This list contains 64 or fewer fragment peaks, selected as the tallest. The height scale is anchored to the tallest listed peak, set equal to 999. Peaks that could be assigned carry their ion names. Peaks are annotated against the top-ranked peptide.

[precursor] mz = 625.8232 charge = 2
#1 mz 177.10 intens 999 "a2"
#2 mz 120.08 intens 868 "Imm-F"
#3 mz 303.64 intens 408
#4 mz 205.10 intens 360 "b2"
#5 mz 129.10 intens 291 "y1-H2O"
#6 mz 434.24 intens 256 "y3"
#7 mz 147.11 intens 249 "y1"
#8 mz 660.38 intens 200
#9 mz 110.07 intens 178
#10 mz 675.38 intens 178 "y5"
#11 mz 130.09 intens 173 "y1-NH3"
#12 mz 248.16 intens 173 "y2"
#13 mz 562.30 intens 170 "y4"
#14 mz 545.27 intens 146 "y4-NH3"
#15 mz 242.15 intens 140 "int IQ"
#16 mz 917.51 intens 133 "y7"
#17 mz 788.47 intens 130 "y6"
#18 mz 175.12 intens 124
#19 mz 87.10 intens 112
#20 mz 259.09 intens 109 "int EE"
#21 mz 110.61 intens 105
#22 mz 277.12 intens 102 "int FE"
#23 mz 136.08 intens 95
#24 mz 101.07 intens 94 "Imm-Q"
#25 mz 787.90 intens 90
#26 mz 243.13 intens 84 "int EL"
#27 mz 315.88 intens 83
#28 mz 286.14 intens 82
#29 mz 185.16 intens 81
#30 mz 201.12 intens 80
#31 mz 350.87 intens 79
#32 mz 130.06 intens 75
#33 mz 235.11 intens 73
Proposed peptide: GFEELIQWTK
Probability: 99%
PTMs: none
Monoisotopic mass: 1249.6343 Da
Matched intensity: 71%
Source protein: Small ribosomal subunit protein mS31 (MRPS31, Q92665)
Location: 297-306
Protein's organism: Homo sapiens
Residues whose order the peaks leave open: G1-F2

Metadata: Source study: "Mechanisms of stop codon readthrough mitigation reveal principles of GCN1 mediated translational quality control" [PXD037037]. The study's record names Caenorhabditis elegans and Homo sapiens. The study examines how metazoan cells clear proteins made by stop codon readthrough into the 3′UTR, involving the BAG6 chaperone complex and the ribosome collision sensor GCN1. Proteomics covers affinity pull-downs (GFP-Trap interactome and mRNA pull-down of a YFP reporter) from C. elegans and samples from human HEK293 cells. Protease used: trypsin. Instrument = Q Exactive HF; fragmentation = HCD.